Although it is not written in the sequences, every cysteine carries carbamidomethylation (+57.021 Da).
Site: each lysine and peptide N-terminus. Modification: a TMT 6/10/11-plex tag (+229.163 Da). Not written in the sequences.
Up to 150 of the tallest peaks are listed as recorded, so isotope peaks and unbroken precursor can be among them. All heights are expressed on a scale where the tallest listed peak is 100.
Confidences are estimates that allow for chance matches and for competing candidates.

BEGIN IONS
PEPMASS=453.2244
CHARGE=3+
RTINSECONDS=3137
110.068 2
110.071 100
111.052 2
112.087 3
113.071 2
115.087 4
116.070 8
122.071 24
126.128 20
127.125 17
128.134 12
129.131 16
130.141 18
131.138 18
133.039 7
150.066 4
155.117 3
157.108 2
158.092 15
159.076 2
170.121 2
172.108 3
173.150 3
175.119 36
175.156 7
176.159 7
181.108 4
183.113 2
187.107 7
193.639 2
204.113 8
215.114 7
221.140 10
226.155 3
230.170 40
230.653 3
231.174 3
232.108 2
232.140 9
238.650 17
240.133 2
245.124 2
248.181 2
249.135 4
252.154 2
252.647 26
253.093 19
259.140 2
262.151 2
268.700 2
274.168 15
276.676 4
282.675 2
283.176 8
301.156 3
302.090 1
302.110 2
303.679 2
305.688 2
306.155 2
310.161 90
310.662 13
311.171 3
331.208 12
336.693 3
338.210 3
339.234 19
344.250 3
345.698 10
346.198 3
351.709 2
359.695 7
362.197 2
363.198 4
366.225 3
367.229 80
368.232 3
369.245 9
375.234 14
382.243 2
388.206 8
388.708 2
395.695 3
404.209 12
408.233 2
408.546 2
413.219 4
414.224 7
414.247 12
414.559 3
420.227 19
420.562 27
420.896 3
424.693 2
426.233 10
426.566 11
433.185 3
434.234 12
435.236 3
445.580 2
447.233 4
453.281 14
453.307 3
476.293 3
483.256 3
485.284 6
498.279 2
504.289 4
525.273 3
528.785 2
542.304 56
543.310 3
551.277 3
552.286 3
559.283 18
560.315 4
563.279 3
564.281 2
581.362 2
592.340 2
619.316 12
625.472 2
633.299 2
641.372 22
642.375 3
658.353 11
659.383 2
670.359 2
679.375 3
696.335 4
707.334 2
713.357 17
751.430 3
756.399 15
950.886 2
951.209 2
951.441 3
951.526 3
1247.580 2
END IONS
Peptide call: HHDVGAT[Phospho]VGR - 0.99
Modified residues: phosphorylation on T7 | Theoretical neutral mass: 1356.6503 Da | Precursor mass error: +0.8 ppm | Explained intensity: 62% | Backbone bonds with an ion: 8 of 9 | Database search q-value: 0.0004 | Precursor neutral mass: 1356.651 Da | Residues the ladder does not order: A6-T7
Annotation:
- 110.071: immonium H
- 112.087: immonium R-NH3
- 126.128: tag reporter
- 127.125: tag reporter
- 128.134: tag reporter
- 129.131: tag reporter
- 130.141: tag reporter
- 131.138: tag reporter
- 157.108: y1-H2O
- 158.092: y1-NH3
- 175.119: y1
- 215.114: y2-NH3
- 230.170: cleaved tag
- 231.174: cleaved tag isotope
- 232.140: y2
- 252.647: b2++
- 253.093: int(HD)
- 301.156: b3-H2O++
- 310.161: b3++
- 310.662: b3++ isotope
- 331.208: y3
- 339.234: a1
- 359.695: b4++
- 367.229: b1
- 368.232: b1 isotope
- 388.206: b5++
- 388.708: b5++ isotope
- 414.247: y4-H3PO4
- 420.562: precursor-H3PO4+++
- 420.896: precursor-H3PO4+++ isotope
- 447.233: y9-H3PO4++
- 476.293: a2
- 485.284: y5-H3PO4
- 504.289: b2
- 542.304: y6-H3PO4
- 543.310: y6-H3PO4 isotope
- 619.316: b3
- 641.372: y7-H3PO4
- 642.375: y7-H3PO4 isotope
- 756.399: y8-H3PO4

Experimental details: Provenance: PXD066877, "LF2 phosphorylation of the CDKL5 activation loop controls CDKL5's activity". The material is from Chlamydomonas reinhardtii. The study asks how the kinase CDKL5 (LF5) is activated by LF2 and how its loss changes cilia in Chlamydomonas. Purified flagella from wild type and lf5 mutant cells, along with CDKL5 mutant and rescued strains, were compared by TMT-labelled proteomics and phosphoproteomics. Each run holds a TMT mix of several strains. Sample conditions: method: TMT 6-plex, Q Exactive Plus. Digestion of the proteins employed trypsin. Fragmentation was carried out by HCD.